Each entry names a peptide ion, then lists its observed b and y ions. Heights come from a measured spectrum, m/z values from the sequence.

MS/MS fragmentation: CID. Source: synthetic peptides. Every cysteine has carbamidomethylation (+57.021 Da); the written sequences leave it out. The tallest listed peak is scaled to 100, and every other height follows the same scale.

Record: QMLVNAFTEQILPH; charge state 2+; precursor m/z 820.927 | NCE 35
253.130 | 26 [y2]
260.106 | 4 [b2]
366.214 | 45 [y3]
373.190 | 17 [b3]
472.259 | 11 [b4]
479.298 | 14 [y4]
492.761 | 1 [y8++]
528.280 | 7 [y9++]
585.301 | 5 [y10++]
586.302 | 7 [b5]
607.356 | 22 [y5]
634.835 | 15 [y11++]
657.339 | 19 [b6]
691.377 | 30 [y12++]
736.399 | 26 [y6]
756.898 | 14 [y13++]
804.407 | 100 [b7]
837.446 | 37 [y7]
905.455 | 4 [b8]
984.515 | 69 [y8]
1034.498 | 9 [b9]
1055.552 | 29 [y9]
1162.556 | 9 [b10]
1169.595 | 64 [y10]
1268.663 | 25 [y11]
1275.640 | 44 [b11]
1381.747 | 17 [y12]
1388.724 | 31 [b12]
1485.777 | 1 [b13]
1512.788 | 2 [y13]

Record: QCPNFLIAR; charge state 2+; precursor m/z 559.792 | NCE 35
175.119 | 3 [y1]
246.156 | 31 [y2]
289.096 | 22 [b2]
359.240 | 31 [y3]
415.748 | 100 [y7++]
472.324 | 45 [y4]
495.763 | 2 [y8++]
500.192 | 1 [b4]
619.393 | 9 [y5]
647.261 | 1 [b5]
733.436 | 3 [y6]
830.488 | 83 [y7]
873.429 | 1 [b7]
944.466 | 4 [b8]
990.519 | 3 [y8]

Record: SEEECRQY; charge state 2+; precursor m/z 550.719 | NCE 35
182.081 | 16 [y1]
217.082 | 50 [b2]
310.140 | 12 [y2]
346.124 | 20 [b3]
378.161 | 2 [y5++]
396.153 | 3 [b6++]
442.682 | 39 [y6++]
460.182 | 100 [b7++]
466.241 | 31 [y3]
475.167 | 24 [b4]
507.203 | 6 [y7++]